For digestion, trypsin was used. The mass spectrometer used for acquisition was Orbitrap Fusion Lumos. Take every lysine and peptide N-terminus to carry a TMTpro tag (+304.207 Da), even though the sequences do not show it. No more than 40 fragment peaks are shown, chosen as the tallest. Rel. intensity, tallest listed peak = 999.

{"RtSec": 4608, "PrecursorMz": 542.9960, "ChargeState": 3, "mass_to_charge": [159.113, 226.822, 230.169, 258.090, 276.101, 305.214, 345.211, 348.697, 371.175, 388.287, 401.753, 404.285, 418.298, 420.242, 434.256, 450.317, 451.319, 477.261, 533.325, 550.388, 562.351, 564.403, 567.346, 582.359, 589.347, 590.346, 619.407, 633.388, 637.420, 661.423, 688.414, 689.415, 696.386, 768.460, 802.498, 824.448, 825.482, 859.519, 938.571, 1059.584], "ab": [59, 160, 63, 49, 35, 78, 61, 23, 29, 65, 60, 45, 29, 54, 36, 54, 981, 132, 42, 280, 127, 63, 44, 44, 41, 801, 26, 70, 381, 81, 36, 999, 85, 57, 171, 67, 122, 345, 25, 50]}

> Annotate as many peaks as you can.
451.32  y1
550.39  y2
637.42  y3
768.46  y4
825.48  y5
938.57  y6
420.24  b1
477.26  b2
590.35  b3
689.42  b4
802.50  b5
859.52  b6
619.41  y3-H2O
567.35  y8-NH3^2
1059.58  b8-H2O
562.35  a3
661.42  a4
258.09  internal-GMS-H2O
276.10  internal-GMS
305.21  tag ion

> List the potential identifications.
* DGLVLGMSVK - very strong, 99%

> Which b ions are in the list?
b1, b2, b3, b4, b5 and b6.

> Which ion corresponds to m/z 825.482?
The signal at m/z 825.482 is annotated y5: the last 5 residues (GMSVK), charge 1+.

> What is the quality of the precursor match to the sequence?
Calculation gives m/z 542.9963, hence an error of -0.6 ppm.